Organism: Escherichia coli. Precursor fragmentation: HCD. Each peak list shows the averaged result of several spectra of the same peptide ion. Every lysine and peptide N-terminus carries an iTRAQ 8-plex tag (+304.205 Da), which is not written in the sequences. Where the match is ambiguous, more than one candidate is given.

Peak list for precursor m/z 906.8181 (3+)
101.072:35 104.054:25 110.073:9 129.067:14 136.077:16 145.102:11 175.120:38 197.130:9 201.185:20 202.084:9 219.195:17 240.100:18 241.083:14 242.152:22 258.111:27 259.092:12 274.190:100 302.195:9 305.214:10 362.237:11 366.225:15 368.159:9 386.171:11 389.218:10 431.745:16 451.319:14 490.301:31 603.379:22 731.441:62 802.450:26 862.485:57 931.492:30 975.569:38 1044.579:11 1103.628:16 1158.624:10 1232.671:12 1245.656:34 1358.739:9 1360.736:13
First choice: GQLQMIQEQISNLEAQITDVR
Est. probability: 90%
Next best: GQLQMIQEQISNLEQAITDVR (10%)
PTMs: only the fixed ones
Theoretical neutral mass: 2717.4325 Da
Matched intensity: 80%
Order taken from the database: A15-T18
Peak assignments under the best match:
101.072 35 Q immonium
104.054 25 M immonium
110.073 9 ?
129.067 14 ?
136.077 16 ?
145.102 11 ?
175.120 38 y1
197.130 9 ?
201.185 20 ?
202.084 9 int. SN
219.195 17 ?
240.100 18 int. QE-H2O
241.083 14 ?
242.152 22 int. QL
258.111 27 int. QE
259.092 12 ?
274.190 100 y2
302.195 9 ?
305.214 10 tag ion
362.237 11 b1
366.225 15 ?
368.159 9 int. QEQ-H2O
386.171 11 int. QEQ
389.218 10 y3
431.745 16 ?
451.319 14 ?
490.301 31 b2
603.379 22 b3
731.441 62 b4
802.450 26 y7
862.485 57 b5
931.492 30 y8
975.569 38 b6
1044.579 11 y9
1103.628 16 b7
1158.624 10 y10
1232.671 12 b8
1245.656 34 y11
1358.739 9 y12
1360.736 13 b9